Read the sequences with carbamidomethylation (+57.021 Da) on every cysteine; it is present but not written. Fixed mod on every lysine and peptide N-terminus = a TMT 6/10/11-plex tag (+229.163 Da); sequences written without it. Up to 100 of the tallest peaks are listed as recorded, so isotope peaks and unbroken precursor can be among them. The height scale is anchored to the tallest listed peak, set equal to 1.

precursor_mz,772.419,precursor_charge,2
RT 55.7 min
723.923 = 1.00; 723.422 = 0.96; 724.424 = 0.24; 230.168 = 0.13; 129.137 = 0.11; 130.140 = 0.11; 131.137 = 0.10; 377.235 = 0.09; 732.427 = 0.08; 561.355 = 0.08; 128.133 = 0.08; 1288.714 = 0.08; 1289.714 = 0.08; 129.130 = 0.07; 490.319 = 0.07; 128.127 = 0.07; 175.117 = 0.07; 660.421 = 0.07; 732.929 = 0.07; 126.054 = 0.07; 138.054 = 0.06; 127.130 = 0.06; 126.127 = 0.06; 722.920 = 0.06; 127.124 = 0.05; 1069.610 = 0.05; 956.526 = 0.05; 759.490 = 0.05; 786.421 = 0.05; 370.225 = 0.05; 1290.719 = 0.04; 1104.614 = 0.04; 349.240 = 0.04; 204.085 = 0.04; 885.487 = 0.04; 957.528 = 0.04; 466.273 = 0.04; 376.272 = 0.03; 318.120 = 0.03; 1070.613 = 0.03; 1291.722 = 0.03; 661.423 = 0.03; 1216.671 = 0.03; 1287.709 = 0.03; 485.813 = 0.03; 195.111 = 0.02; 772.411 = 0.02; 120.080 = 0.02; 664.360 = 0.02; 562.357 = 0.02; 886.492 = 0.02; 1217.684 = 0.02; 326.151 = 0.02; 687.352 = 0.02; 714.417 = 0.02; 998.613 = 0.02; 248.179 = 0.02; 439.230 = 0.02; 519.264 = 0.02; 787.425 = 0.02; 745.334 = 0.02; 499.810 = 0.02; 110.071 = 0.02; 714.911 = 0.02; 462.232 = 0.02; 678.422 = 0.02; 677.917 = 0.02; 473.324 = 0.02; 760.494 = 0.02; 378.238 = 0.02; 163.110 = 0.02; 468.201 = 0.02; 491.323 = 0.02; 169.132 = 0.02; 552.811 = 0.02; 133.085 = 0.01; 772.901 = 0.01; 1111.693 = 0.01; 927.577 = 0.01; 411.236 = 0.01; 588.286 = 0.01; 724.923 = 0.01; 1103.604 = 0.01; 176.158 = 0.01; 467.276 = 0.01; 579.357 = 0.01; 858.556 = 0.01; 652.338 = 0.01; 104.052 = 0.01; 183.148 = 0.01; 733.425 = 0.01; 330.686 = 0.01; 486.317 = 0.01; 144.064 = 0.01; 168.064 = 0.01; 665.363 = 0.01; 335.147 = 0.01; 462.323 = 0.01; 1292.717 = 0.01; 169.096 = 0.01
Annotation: y1 175.12 | y2 335.15 | y4 519.26 | b1 377.24 | b2 490.32 | b3 561.36 | b4 660.42 | b5 759.49 | b6 858.56 | y2-NH3 318.12 | y5-H3PO4 588.29 | y6-H3PO4 687.35 | y7-H3PO4 786.42 | y8-H3PO4 885.49 | y9-H3PO4 956.53 | y10-H3PO4 1069.61 | b7-H3PO4 927.58 | b8-H3PO4 998.61 | b9-H3PO4 1111.69 | a1 349.24 | a2 462.32 | precursor-H3PO4++ 723.42 | precursor++ 772.41 | imm(F) 120.08 | cleaved tag 230.17 | reporter ion 126.13 | reporter ion 127.12 | reporter ion 127.13 | reporter ion 128.13 | reporter ion 128.13 | reporter ion 129.13 | reporter ion 129.14 | reporter ion 130.14 | reporter ion 131.14 | b1 isotope 378.24 | b2 isotope 491.32 | b3 isotope 562.36 | b4 isotope 661.42 | precursor-H3PO4++ isotope 723.92 | precursor-H3PO4++ 2nd isotope 724.42 | precursor-H3PO4++ 3rd isotope 724.92 | b5 isotope 760.49 | y7-H3PO4 isotope 787.43 | y8-H3PO4 isotope 886.49 | y9-H3PO4 isotope 957.53 | y10-H3PO4 isotope 1070.61
Shortlist:
- FLAVVVS[+79.9663]ALCR [99%]
PTMs: phosphorylation on S7; Cleavages seen: 9 of 10; Observed mass: 1542.823 Da

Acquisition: The sample was taken from Danio rerio. The sample: material: liver; extract: IMAC phosphopeptide enrichment; tmt mix: wild type and elovl6 knockout livers. Cleaved with trypsin. Spectra from Q Exactive Plus, fragmentation method HCD.